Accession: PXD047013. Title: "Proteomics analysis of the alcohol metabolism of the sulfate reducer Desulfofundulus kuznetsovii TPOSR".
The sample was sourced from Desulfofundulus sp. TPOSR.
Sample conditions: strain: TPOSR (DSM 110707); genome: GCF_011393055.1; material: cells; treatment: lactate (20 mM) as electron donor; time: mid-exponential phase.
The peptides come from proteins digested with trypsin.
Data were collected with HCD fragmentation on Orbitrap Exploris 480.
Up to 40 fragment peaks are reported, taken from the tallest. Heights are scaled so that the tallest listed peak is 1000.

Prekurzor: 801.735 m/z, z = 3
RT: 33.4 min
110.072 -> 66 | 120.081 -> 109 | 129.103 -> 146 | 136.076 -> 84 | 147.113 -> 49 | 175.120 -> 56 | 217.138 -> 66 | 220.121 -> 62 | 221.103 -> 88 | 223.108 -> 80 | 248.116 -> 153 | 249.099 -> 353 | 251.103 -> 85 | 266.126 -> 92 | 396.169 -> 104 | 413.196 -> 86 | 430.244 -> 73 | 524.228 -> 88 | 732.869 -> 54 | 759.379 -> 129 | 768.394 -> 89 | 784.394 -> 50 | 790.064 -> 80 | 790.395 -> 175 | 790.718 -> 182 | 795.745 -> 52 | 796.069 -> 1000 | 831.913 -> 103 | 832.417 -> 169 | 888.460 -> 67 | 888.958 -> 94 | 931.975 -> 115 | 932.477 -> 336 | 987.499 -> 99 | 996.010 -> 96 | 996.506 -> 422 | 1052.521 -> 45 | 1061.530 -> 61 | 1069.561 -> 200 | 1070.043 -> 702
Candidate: QHFQSIQAFVENDLAETNRR
Match probability: 90%
Share of listed intensity explained: 33% | Cleavages seen: 7 of 19 | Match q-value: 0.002 | Observed mass: 2402.183 Da | Specificity: one end was not made by the enzyme
Interpreted peaks:
110.072 -> 66 (imm. H) | 120.081 -> 109 (imm. F) | 129.103 -> 146 (?) | 136.076 -> 84 (?) | 147.113 -> 49 (?) | 175.120 -> 56 (y1) | 217.138 -> 66 (?) | 220.121 -> 62 (?) | 221.103 -> 88 (?) | 223.108 -> 80 (?) | 248.116 -> 153 (b2-H2O) | 249.099 -> 353 (b2-NH3) | 251.103 -> 85 (?) | 266.126 -> 92 (b2) | 396.169 -> 104 (b3-NH3) | 413.196 -> 86 (b3) | 430.244 -> 73 (y7 2+) | 524.228 -> 88 (b4-NH3) | 732.869 -> 54 (?) | 759.379 -> 129 (y13-NH3 2+) | 768.394 -> 89 (?) | 784.394 -> 50 (?) | 790.064 -> 80 (?) | 790.395 -> 175 (?) | 790.718 -> 182 (?) | 795.745 -> 52 (?) | 796.069 -> 1000 (?) | 831.913 -> 103 (y14 2+) | 832.417 -> 169 (y14 2+ isotope) | 888.460 -> 67 (y15 2+) | 888.958 -> 94 (y15 2+ isotope) | 931.975 -> 115 (y16 2+) | 932.477 -> 336 (?) | 987.499 -> 99 (y17-NH3 2+) | 996.010 -> 96 (y17 2+) | 996.506 -> 422 (?) | 1052.521 -> 45 (?) | 1061.530 -> 61 (?) | 1069.561 -> 200 (?) | 1070.043 -> 702 (?)